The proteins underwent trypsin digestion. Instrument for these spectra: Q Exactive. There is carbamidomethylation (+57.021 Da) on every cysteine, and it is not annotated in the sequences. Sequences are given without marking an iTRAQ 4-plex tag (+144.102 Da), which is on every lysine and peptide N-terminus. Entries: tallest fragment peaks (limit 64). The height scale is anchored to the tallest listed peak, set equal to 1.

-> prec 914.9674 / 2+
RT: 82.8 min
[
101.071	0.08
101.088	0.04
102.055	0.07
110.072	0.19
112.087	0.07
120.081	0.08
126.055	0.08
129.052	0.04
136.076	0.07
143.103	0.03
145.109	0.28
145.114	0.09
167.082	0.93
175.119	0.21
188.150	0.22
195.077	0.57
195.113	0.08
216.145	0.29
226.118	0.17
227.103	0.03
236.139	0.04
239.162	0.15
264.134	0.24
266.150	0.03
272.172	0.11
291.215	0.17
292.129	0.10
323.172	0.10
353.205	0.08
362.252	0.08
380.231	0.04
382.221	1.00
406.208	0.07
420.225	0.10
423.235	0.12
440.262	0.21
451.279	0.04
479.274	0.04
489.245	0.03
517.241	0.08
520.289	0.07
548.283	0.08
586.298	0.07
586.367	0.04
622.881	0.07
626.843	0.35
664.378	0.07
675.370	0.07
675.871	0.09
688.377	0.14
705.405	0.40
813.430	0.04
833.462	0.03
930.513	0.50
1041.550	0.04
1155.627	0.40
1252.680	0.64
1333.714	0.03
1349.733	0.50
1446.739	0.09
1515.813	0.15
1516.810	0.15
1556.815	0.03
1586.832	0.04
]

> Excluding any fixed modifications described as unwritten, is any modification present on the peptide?
Yes, it has phosphorylation on S3.

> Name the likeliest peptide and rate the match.
APS[Phospho]PPPQPQPPAPPAR - near certain

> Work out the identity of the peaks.
y1 at 175.119 | y4 at 440.262 | y7 at 705.405 | y8 at 833.462 | y9 at 930.513 | y11 at 1155.627 | y12 at 1252.680 | y12^2 at 626.843 | y13 at 1349.733 | y13^2 at 675.370 | b1 at 216.145 | y4-NH3 at 423.235 | y7-NH3 at 688.377 | y10-NH3 at 1041.550 | y15-H3PO4 at 1515.813 | b3-H3PO4 at 382.221 | b4-H3PO4 at 479.274 | a1 at 188.150 | internal PP at 195.113 | internal PQ at 226.118 | internal PPA at 266.150 | internal PPQ at 323.172 | internal PPPQ at 420.225 | internal PPQPQ at 548.283 | imm. Q at 101.071 | imm. R-NH3 at 112.087 | intact tag at 145.109 | y13^2 isotope at 675.871 | y15-H3PO4 isotope at 1516.810

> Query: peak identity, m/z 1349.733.
Ion y13 is the peak at m/z 1349.733: the last 13 residues (PPPQPQPPAPPAR), charge 1+.

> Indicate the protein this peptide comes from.
Pleckstrin homology domain-containing family G member 2 (Plekhg2, Q6KAU7), residues 1275 to 1290.

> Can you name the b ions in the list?
b1.